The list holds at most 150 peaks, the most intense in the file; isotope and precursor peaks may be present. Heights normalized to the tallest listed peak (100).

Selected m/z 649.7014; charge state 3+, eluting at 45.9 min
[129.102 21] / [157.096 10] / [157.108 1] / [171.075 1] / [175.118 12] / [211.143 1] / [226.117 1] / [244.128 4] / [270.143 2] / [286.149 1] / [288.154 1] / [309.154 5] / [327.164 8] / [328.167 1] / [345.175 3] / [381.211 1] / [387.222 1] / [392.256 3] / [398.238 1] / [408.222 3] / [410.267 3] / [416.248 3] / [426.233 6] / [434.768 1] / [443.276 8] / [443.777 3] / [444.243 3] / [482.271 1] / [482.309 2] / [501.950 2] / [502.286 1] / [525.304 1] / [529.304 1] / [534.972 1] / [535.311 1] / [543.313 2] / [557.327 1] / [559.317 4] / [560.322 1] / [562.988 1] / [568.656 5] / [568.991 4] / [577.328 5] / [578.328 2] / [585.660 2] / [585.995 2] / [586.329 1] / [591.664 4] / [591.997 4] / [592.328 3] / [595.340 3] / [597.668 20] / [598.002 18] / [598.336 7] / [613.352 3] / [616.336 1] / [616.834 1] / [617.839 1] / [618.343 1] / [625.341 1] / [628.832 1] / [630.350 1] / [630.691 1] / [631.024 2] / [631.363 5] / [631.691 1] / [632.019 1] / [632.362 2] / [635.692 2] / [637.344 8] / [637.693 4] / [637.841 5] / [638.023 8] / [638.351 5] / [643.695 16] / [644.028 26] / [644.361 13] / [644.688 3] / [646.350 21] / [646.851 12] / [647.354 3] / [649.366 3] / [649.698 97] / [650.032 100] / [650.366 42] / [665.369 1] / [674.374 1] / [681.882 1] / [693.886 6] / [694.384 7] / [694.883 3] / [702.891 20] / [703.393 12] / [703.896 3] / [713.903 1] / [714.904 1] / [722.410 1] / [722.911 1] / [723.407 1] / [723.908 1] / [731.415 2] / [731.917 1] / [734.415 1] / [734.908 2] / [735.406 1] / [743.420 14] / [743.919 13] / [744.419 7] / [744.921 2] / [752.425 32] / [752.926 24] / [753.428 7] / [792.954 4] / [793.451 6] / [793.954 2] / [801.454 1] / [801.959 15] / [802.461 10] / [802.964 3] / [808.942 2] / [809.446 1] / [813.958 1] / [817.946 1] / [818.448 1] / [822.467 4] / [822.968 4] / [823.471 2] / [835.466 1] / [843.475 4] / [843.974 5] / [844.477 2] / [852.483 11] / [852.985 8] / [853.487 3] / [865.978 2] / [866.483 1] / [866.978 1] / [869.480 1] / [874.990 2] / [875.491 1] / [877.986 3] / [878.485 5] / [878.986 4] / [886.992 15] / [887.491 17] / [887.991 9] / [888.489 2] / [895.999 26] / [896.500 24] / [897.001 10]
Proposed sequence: GVSTVVLGAYDLRRRER
How sure: 0.99
Other possibilities: -
Molecular formula: C83H143N29O25
Calculated mass: 1946.0810 Da
Explained intensity: 87%
Bonds covered: 11 of 16
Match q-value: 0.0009
Source protein: Azurocidin (AZU1, P20160)
Residues: 75-91
Protein's organism: Homo sapiens
Neutral mass: 1946.082 Da
Marked peaks:
175.118 → y1
443.276 → y6++
617.839 → y9++
646.350 → y10++
702.891 → y11++
752.425 → y12++
801.959 → y13++
852.483 → y14++
568.656 → y14+++
895.999 → y15++
597.668 → y15+++
630.691 → y16+++
157.096 → b2
244.128 → b3
345.175 → b4
444.243 → b5
543.313 → b6
822.467 → b15++
886.992 → b16++
157.108 → y1-H2O
286.149 → y2-H2O
434.768 → y6-NH3++
637.344 → y10-H2O++
693.886 → y11-H2O++
694.384 → y11-NH3++
743.420 → y12-H2O++
792.954 → y13-H2O++
793.451 → y13-NH3++
843.475 → y14-H2O++
843.974 → y14-NH3++
887.491 → y15-NH3++
226.117 → b3-H2O
327.164 → b4-H2O
426.233 → b5-H2O
525.304 → b6-H2O
813.958 → b15-NH3++
877.986 → b16-H2O++
129.102 → a2
416.248 → a5
643.695 → prec-H2O+++
644.028 → prec-NH3+++
649.698 → prec+++
270.143 → int(VST-H2O)
288.154 → int(VST)
387.222 → int(VSTV)
328.167 → b4-H2O 13C
443.777 → y6++ 13C
568.991 → y14+++ 13C
598.002 → y15+++ 13C
598.336 → y15+++ 13C2
618.343 → y9++ 13C
631.024 → y16+++ 13C
631.363 → y16+++ 13C2
631.691 → y16+++ 13C3
637.841 → y10-H2O++ 13C
638.351 → y10-H2O++ 13C2
644.361 → prec-NH3+++ 13C
644.688 → prec-NH3+++ 13C2
646.851 → y10++ 13C
647.354 → y10++ 13C2
650.032 → prec+++ 13C
650.366 → prec+++ 13C2
694.883 → y11-NH3++ 13C
703.393 → y11++ 13C
703.896 → y11++ 13C2
743.919 → y12-H2O++ 13C
744.419 → y12-H2O++ 13C2
744.921 → y12-H2O++ 13C3
752.926 → y12++ 13C
753.428 → y12++ 13C2
793.954 → y13-NH3++ 13C
802.461 → y13++ 13C
802.964 → y13++ 13C2
822.968 → b15++ 13C
823.471 → b15++ 13C2
844.477 → y14-NH3++ 13C
852.985 → y14++ 13C
853.487 → y14++ 13C2
878.485 → b16-H2O++ 13C
878.986 → b16-H2O++ 13C2
887.991 → y15-NH3++ 13C
888.489 → y15-NH3++ 13C2
896.500 → y15++ 13C
897.001 → y15++ 13C2

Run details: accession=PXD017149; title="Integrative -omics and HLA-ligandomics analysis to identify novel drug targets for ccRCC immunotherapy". Taxon: Homo sapiens. Conditions of this sample: material: tumor tissue; clinical group: clear cell renal cell carcinoma; extract: HLA class II peptides (Tü39 and L243 immunoprecipitation). No protease step here; the peptides were measured undigested. The fragmentation method was HCD, and the measurements were made on LTQ Orbitrap.